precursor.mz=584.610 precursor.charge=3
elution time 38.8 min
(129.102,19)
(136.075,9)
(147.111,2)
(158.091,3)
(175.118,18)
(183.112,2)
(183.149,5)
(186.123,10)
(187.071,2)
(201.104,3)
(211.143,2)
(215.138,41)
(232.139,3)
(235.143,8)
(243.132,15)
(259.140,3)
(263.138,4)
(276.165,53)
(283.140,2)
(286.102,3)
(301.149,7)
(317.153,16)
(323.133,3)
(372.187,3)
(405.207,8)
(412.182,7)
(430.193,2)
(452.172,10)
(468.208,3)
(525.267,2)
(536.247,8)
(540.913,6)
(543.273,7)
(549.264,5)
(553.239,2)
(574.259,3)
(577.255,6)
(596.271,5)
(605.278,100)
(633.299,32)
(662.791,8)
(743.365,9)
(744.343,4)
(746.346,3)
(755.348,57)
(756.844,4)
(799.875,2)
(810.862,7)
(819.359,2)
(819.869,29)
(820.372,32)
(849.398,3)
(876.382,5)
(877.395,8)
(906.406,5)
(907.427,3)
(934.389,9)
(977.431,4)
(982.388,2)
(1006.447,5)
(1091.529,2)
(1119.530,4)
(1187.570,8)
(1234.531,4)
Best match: IEGKDPLTGGEPMETR with a sodium ion in place of a proton (+21.982 Da) (unlocalised) (probable)
Observed mass: 1750.808 Da
Annotated peaks: y(1) at 175.118, y(2) at 276.165, y(3) at 405.207, y(4) at 536.247, y(5) at 633.299, y(5)(2+) at 317.153, y(7) at 819.359, y(8) at 876.382, y(9) at 977.431, y(11) at 1187.570, y(12)(2+) at 662.791, y(14)(2+) at 755.348, y(15)(2+) at 819.869, b(2) at 243.132, b(11) at 1119.530, y(1)-NH3 at 158.091, y(2)-NH3 at 259.140, y(14)-H2O(2+) at 746.346, y(15)-H2O(2+) at 810.862, a(2) at 215.138, a(11) at 1091.529, internal PL-CO at 183.149, internal GK at 186.123, internal EG at 187.071, internal PL at 211.143, internal GKD[Cation:Na] at 323.133, internal EGKD[Cation:Na] at 452.172, y(15)(2+) iso1 at 820.372

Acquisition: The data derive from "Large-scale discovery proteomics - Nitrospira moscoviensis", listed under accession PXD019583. The origin of the sample is Nitrospira moscoviensis. Experimental condition: run type: fraction series; strain: M-1; genome: NZ_CP011801.1; material: cells; medium: NOB mineral salts medium with nitrite; setting: membrane bioreactor, steady state; extract: soluble protein fraction, high pH reversed-phase fractionated; fraction: high pH fraction 2. Protease used: trypsin. Data acquired on Q Exactive.